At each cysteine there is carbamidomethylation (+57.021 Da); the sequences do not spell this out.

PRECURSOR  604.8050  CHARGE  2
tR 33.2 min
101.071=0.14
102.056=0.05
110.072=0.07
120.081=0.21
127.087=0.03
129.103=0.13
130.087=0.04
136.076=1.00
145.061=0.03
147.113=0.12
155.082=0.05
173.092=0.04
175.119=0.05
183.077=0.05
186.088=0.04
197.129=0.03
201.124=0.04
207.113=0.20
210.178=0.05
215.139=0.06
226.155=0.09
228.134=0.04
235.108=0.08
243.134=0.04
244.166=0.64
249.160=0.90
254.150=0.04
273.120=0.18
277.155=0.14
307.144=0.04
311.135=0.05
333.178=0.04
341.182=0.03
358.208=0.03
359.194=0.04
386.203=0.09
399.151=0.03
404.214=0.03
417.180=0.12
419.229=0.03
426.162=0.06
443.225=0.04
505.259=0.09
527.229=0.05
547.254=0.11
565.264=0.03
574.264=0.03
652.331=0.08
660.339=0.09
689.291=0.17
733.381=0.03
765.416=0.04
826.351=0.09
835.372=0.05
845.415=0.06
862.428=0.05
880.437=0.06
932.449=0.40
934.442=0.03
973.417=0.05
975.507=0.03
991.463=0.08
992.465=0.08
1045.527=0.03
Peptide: YISGQLGMDPK (secure, 99%)
Modified residues: none; Theoretical neutral mass: 1207.5907 Da; Precursor mass error: +3.9 ppm; Intensity explained: 64%; Residues whose order the peaks leave open: G4-Q5, G7-M8
Assignments: 136.08 = Y immonium | 249.16 = a2 | 244.17 = y2 | 932.45 = y9 | 273.12 = int SGQ | 101.07 = Q immonium | 277.16 = b2 | 129.10 = y1-H2O | 417.18 = int LGMD | 147.11 = y1 | 547.25 = y5 | 386.20 = int ISGQ | 660.34 = y6 | 226.16 = y2-H2O | 845.42 = y8 | 359.19 = y3 | 130.09 = y1-NH3 | 186.09 = int GQ | 201.12 = int IS | 145.06 = int SG | 1045.53 = y10 | 341.18 = y3-H2O

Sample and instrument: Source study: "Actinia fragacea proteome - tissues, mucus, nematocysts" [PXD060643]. The sample was obtained from Actinia fragacea. The sample: extract: SDT buffer protein extract, trypsin digest. Cleaved with trypsin. Mass spectrometer: Q Exactive HF. Fragmentation method: HCD.